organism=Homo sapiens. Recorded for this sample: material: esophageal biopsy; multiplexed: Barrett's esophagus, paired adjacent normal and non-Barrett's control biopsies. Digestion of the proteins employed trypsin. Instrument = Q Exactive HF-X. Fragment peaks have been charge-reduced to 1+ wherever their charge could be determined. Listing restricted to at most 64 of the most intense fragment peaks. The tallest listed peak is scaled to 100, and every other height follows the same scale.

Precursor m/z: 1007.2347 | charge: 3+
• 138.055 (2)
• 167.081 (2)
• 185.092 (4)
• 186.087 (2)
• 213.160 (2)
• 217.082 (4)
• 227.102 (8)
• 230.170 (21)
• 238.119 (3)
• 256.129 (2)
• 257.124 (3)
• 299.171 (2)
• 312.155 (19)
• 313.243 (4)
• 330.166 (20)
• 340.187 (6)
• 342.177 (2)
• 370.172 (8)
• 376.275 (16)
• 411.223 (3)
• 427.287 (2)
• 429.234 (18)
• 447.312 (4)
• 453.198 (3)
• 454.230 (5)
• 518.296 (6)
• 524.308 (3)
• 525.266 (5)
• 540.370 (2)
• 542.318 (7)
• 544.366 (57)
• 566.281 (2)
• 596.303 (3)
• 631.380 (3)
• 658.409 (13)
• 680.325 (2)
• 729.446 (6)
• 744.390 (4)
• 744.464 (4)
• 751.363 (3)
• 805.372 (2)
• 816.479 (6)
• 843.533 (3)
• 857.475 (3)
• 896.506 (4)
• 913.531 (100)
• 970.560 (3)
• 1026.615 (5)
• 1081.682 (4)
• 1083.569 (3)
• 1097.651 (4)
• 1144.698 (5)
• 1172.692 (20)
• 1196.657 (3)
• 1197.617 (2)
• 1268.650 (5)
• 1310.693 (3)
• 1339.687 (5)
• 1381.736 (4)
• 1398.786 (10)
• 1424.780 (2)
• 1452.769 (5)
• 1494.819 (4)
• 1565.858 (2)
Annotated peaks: 376.275 y1+ | 447.312 y2+ | 544.366 y3+ | 658.409 y4+ | 729.446 y5+ | 816.479 y6+ | 913.531 y7+ | 1026.615 y8+ | 1097.651 y9+ | 217.082 b2+ | 330.166 b3+ | 429.234 b4+ | 542.318 b5+ | 1172.692 b8+ | 1398.786 b10+ | 896.506 y7-NH3+ | 312.155 b3-H2O+ | 411.223 b4-H2O+ | 524.308 b5-H2O+ | 1144.698 a8+ | 167.081 internal PS-H2O | 185.092 internal PS | 186.087 internal NA | 213.160 internal IV | 227.102 internal PE | 238.119 internal PSA-H2O | 256.129 internal PSA | 257.124 internal NAA | 299.171 internal LNA | 340.187 internal PEL | 370.172 internal PSAN | 453.198 internal PEPE | 454.230 internal PELN | 518.296 internal C[Carbamidomethyl]K[TMT6plex] | 525.266 internal PELNA | 566.281 internal PEPEL | 596.303 internal PELNAA | 631.380 internal LC[Carbamidomethyl]K[TMT6plex] | 680.325 internal PEPELN | 744.390 internal C[Carbamidomethyl]K[TMT6plex]PE | 744.464 internal LLC[Carbamidomethyl]K[TMT6plex] | 230.170 cleaved tag
Putative peptide: DTIVLLC[Carbamidomethyl]K[TMT6plex]PEPELNAAIPSANPAK[TMT6plex] - 99%
Mods: carbamidomethylation on C7, a TMT 6/10/11-plex tag on K8 and a TMT 6/10/11-plex tag on K24
Mass error: -0.2 ppm
Share of listed intensity explained: 86%
Bonds covered: 15 of 23
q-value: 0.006
Protein: Programmed cell death 6-interacting protein (PDCD6IP, Q8WUM4)
Position in protein: 518-541
Taxon: Homo sapiens
Neutral mass: 3018.682 Da
Residues the ladder does not order: D1-T2, L6-K8, P9-E10, P11-A15